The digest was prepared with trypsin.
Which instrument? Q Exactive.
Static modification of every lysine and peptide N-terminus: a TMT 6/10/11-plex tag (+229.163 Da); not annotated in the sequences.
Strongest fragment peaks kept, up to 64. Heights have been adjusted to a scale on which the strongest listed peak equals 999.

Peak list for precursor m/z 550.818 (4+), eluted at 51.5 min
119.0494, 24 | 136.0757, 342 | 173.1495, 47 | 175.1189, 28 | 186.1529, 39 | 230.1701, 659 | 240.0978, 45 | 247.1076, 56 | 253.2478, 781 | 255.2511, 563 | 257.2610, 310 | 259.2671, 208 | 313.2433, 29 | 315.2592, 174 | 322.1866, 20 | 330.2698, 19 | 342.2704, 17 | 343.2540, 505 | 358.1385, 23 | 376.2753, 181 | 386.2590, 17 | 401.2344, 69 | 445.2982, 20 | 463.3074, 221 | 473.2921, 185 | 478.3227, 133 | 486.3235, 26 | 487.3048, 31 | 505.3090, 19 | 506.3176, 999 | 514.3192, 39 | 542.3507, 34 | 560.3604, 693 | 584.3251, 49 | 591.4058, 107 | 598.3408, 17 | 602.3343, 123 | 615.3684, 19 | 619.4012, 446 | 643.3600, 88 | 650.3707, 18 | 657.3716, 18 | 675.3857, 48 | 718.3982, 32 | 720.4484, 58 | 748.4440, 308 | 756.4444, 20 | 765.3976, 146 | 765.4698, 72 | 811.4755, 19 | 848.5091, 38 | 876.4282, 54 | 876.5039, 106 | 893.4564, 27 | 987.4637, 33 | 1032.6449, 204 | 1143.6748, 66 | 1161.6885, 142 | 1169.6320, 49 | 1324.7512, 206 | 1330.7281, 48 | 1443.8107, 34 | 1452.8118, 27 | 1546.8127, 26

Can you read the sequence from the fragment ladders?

Precursor record: m/z 550.818 | charge 4+ | neutral mass 2199.243 Da.

The y-ion series, read from the C-terminus, with a start of 19.018 (water plus a proton):
y1 376.2753: +357.2575 = K(+229.16)
y2 463.3074: +87.0321 = S
y3 560.3604: +97.0530 = P
y4 675.3857: +115.0253 = D
y5 1032.6449: +357.2592 = K(+229.16)
y6 1161.6885: +129.0436 = E
y7 1324.7512: +163.0627 = Y
y8 1452.8118: +128.0606 = Q
From the last y ion to the intact peptide (MH+): 747.44 = residues left unassigned

b series, read from the N-terminus, starting from a proton (1.007):
b1 343.2540: +342.2467 = L/I with the terminal +229.16
b2 506.3176: +163.0636 = Y
b3 619.4012: +113.0836 = L/I
b4 748.4440: +129.0428 = E
b5 876.5039: +128.0599 = Q

Peptide match LYIEQYEKDPSK; calc. mass 2199.240 Da. The ladders do not distinguish L from I.

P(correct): 99%
Labelled peaks: 136.0757 = Imm-Y; 230.1701 = whole tag; 315.2592 = a1+; 343.2540 = b1+; 376.2753 = y1+; 445.2982 = y2-H2O+; 463.3074 = y2+; 473.2921 = KD internal; 478.3227 = a2+; 487.3048 = EK internal; 506.3176 = b2+; 542.3507 = y3-H2O+; 560.3604 = y3+; 584.3251 = EKD-H2O internal; 591.4058 = a3+; 602.3343 = EKD internal; 619.4012 = b3+; 650.3707 = YEK internal; 657.3716 = y4-H2O+; 675.3857 = y4+; 718.3982 = y8-NH3++; 720.4484 = a4+; 748.4440 = b4+; 765.3976 = YEKD internal; 848.5091 = a5+; 876.5039 = b5+; 1032.6449 = y5+; 1143.6748 = y6-H2O+; 1161.6885 = y6+; 1324.7512 = y7+; 1452.8118 = y8+